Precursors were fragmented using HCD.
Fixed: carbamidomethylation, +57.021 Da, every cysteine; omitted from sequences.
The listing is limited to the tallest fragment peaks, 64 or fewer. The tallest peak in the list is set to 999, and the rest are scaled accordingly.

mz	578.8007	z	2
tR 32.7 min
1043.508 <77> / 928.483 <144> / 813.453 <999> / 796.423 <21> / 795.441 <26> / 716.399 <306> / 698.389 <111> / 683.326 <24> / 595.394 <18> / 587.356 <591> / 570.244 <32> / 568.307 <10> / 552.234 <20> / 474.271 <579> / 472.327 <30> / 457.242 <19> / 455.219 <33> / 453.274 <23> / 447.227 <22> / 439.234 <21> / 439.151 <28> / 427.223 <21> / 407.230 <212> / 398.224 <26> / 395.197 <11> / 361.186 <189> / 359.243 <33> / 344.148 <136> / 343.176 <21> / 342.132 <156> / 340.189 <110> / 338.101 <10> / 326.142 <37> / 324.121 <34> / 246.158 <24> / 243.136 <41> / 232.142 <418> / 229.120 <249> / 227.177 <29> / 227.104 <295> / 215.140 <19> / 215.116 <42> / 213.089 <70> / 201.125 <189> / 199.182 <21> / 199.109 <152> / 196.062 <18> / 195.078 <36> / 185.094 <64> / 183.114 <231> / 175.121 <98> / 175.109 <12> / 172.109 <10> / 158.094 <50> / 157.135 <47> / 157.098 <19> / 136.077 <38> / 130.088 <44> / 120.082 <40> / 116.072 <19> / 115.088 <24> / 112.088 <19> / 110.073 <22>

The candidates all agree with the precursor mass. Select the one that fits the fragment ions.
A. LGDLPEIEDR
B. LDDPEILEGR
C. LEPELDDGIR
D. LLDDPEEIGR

B
Matching the b and y ions to the spectrum gives 2 for A, 15 for B, 4 for C and 6 for D.

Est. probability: 99%
Peak annotations: [(112.088, "R-NH3 immonium"), (158.094, "y1-NH3"), (175.121, "y1"), (185.094, "DP-CO internal"), (199.109, "PE-CO internal"), (199.182, "IL-CO internal"), (201.125, "a2"), (213.089, "DP internal"), (215.116, "y2-NH3"), (215.140, "EI-CO internal"), (227.104, "PE internal"), (227.177, "IL internal"), (229.120, "b2"), (232.142, "y2"), (243.136, "EI internal"), (324.121, "DPE-H2O internal"), (340.189, "PEI internal"), (342.132, "DPE internal"), (343.176, "y3-H2O"), (344.148, "b3"), (361.186, "y3"), (398.224, "y7-H2O^2"), (407.230, "y7^2"), (453.274, "PEIL internal"), (455.219, "DPEI internal"), (457.242, "y4-NH3"), (474.271, "y4"), (552.234, "b5-H2O"), (570.244, "b5"), (587.356, "y5"), (683.326, "b6"), (698.389, "y6-H2O"), (716.399, "y6"), (795.441, "y7-H2O"), (796.423, "b7"), (813.453, "y7"), (928.483, "y8"), (1043.508, "y9")]